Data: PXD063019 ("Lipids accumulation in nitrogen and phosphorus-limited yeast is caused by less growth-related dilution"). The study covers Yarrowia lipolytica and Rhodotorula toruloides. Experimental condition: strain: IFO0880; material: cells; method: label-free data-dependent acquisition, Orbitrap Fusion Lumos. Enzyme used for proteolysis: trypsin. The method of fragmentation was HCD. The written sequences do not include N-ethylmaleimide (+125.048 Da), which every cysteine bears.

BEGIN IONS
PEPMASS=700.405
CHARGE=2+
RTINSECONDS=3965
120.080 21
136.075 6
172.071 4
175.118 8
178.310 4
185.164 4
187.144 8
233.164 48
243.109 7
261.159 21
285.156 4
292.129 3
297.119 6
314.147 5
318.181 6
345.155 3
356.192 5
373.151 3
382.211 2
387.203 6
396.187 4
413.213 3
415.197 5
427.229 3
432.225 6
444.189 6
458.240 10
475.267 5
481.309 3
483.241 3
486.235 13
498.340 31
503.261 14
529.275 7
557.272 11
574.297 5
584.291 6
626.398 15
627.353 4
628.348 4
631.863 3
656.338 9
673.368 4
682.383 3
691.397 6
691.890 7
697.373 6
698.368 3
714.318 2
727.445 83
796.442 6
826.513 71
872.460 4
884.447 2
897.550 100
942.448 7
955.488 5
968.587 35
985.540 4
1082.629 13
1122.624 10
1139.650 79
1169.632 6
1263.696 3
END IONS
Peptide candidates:
  FLGNAAVTQPLLR (99%)
Elemental formula: C64H106N18O17; Calculated monoisotopic mass: 1398.7983 Da; Backbone bonds with an ion: 9 of 12; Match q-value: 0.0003; Neutral mass: 1398.795 Da; Stretches of unproven order: F1-L2, P10-L12
Fragment matches:
mz,ion
897.550,y8
727.445,y6
1139.650,y11
826.513,y7
233.164,a2
968.587,y9
498.340,y4
120.080,F immonium
261.159,b2
626.398,y5
503.261,b5
1082.629,y10
486.235,b5-NH3
557.272,b6-NH3
1122.624,y11-NH3
656.338,b7-NH3
175.118,y1
691.890,prec-NH3²⁺
243.109,int. GNA
318.181,b3
432.225,b4
691.397,prec-H2O²⁺
314.147,int. GNAA
574.297,b6
356.192,int. LGNA
415.197,b4-NH3
475.267,a5
285.156,int. LGN
172.071,int. GN
673.368,b7
481.309,y4-NH3